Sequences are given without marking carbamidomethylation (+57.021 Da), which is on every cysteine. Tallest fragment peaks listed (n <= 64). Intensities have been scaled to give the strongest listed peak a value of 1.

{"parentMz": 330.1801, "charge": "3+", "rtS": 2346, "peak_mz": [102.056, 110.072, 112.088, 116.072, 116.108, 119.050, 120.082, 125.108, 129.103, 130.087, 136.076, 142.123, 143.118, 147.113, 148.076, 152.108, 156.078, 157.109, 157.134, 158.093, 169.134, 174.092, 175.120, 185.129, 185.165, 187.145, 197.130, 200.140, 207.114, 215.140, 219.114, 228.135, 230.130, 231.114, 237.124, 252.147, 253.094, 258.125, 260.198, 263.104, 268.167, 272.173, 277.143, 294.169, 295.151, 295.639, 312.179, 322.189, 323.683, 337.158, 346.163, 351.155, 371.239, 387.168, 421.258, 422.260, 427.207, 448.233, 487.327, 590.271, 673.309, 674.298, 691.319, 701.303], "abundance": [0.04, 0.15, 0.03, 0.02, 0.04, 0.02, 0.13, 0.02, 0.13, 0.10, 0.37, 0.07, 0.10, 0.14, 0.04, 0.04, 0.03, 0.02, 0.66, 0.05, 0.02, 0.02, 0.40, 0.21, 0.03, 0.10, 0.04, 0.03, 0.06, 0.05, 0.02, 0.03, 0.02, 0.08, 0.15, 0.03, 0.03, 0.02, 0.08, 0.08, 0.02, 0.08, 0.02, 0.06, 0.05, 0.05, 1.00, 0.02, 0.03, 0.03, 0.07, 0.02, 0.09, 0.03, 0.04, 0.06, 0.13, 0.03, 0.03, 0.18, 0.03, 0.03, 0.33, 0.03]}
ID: LALTYDHR
Conf.: high
Could also be: none
Mods: none
Chemical formula: C44H69N13O13
Theoretical neutral mass: 987.5138 Da
Backbone bonds with an ion: 6 of 7
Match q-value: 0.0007
From protein: dihydrolipoyllysine-residue succinyltransferase (KGD2, A0A1D8PTH3)
Species: Candida albicans
Precursor neutral mass: 987.518 Da
Termini: one end was not made by the enzyme
Residues whose order the peaks leave open: L1-A2
Assigned peaks: 175.120 = y1, 312.179 = y2, 427.207 = y3, 590.271 = y4, 295.639 = y4^2, 691.319 = y5, 346.163 = y5^2, 185.129 = b2, 157.109 = y1-18, 158.093 = y1-17, 294.169 = y2-18, 295.151 = y2-17, 673.309 = y5-18, 674.298 = y5-17, 337.158 = y5-18^2, 157.134 = a2, 187.145 = int(LT-28), 197.130 = int(LT-18), 215.140 = int(LT), 253.094 = int(DH), 110.072 = Imm-H, 112.088 = Imm-R-17, 136.076 = Imm-Y

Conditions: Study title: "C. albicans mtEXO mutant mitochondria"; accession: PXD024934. The sample was sourced from Candida albicans. Recorded for this sample: material: isolated mitochondria; extract: FASP trypsin digest. Cleavage enzyme: trypsin. Spectra were recorded on LTQ Orbitrap Elite using HCD fragmentation.